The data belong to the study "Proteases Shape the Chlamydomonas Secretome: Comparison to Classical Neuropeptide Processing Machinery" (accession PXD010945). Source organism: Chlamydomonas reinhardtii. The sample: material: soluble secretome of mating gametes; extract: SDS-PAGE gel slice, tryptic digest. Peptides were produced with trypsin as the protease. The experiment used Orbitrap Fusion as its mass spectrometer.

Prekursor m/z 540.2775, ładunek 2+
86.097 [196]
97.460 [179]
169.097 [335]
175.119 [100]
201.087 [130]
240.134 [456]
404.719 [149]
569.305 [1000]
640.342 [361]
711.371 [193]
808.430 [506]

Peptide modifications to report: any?
Nope.

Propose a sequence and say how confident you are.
{"EAAPAAPAPER": "99%"}

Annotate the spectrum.
569.305 y5, 808.430 y8, 240.134 int(AAP), 640.342 y6, 169.097 int(AP), 711.371 y7, 404.719 y8++, 201.087 b2, 175.119 y1

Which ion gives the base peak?
m/z 569.305 corresponds to y5, i.e. the last 5 residues (PAPER), charge 1+.

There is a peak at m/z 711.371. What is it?
Ion y7 is the peak at m/z 711.371: the last 7 residues (AAPAPER), charge 1+.

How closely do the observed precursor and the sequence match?
m/z (calc) = 540.2776; error = -0.3 ppm.

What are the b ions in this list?
b2.